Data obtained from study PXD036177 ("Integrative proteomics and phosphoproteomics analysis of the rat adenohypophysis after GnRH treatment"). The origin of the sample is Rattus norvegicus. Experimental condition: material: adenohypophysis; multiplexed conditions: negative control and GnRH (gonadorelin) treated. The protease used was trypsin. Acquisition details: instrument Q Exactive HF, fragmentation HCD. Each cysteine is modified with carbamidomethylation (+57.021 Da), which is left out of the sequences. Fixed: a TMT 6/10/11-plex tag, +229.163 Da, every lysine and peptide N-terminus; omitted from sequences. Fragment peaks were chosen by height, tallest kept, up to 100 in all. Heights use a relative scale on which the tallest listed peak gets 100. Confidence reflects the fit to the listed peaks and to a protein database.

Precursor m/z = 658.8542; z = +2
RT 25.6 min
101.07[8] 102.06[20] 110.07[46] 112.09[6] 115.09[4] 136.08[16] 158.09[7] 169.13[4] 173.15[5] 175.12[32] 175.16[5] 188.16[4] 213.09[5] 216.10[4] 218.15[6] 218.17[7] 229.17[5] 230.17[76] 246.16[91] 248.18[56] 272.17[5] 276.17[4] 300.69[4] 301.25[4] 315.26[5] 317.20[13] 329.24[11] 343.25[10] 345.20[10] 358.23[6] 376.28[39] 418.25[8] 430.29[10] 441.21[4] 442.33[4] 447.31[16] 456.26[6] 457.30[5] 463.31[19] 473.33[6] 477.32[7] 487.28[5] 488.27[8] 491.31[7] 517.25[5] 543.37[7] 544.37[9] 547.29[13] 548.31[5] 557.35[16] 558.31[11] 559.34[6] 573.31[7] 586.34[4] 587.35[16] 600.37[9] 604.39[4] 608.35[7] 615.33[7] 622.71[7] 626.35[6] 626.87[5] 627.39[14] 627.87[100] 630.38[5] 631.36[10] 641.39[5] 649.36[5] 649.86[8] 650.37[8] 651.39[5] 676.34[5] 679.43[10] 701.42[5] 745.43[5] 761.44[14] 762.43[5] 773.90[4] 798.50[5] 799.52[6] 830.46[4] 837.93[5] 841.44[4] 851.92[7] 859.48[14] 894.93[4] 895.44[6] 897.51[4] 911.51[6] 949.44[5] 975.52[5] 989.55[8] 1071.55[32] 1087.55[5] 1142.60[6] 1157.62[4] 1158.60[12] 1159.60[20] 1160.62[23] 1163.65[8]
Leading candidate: SILDSNPDAR (almost certain)
Chemical formula: C52[13C]4H94N15[15N]O20; Theoretical neutral mass: 1315.6935 Da; Mass error: +0.3 ppm; Intensity explained: 26%; Cleavages seen: 7 of 9; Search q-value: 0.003; Species: Rattus norvegicus
Fragment annotation:
ion	m/z
imm. R-NH3	112.09
y1-NH3	158.09
y1	175.12
intact tag	230.17
y2	246.16
b1	317.20
b2	430.29
y4-NH3	441.21
b3	543.37
b5	745.43
b6	859.48
b8	1071.55
b9	1142.60